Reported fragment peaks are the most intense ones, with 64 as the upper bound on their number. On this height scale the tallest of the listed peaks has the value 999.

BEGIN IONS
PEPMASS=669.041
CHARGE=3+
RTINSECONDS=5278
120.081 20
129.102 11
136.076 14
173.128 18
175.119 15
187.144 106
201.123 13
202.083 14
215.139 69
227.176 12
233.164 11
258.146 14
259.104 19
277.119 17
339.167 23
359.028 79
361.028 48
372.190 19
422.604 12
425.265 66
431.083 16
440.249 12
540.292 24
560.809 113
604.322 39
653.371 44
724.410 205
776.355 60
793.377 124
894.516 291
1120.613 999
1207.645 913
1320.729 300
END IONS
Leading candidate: TIVNSGLISPEGLAIDHIR
Confidence: 99%
PTMs: none
Elemental formula: C88H149N25O28
Calculated monoisotopic mass: 2004.1004 Da
Explained intensity: 88%
Cleavages seen: 10 of 18
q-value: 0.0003
Protein's organism: Homo sapiens
Specificity: one end was not made by the enzyme
Order taken from the database: T1-I2, V3-L7, P10-E11, G12-L13, H17-I18
Identified fragments: 175.12: y1, 425.27: y3, 540.29: y4, 653.37: y5, 724.41: y6, 894.52: y8, 1120.61: y10, 560.81: y10 2+, 1207.65: y11, 604.32: y11 2+, 1320.73: y12, 215.14: b2, 187.14: a2, 173.13: internal IS-CO, 201.12: internal IS, 202.08: internal NS, 227.18: internal LI, 258.15: internal SGL, 259.10: internal NSG, 372.19: internal NSGL

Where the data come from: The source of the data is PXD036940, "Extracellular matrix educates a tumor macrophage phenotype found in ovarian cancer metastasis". Source organism: Homo sapiens. Recorded for this sample: clinical group: ovarian cancer metastasis; extract: ECM enrichment, urea solubilization, trypsin digest. The protein sample was treated with trypsin for digestion. Analysis was carried out on Q Exactive.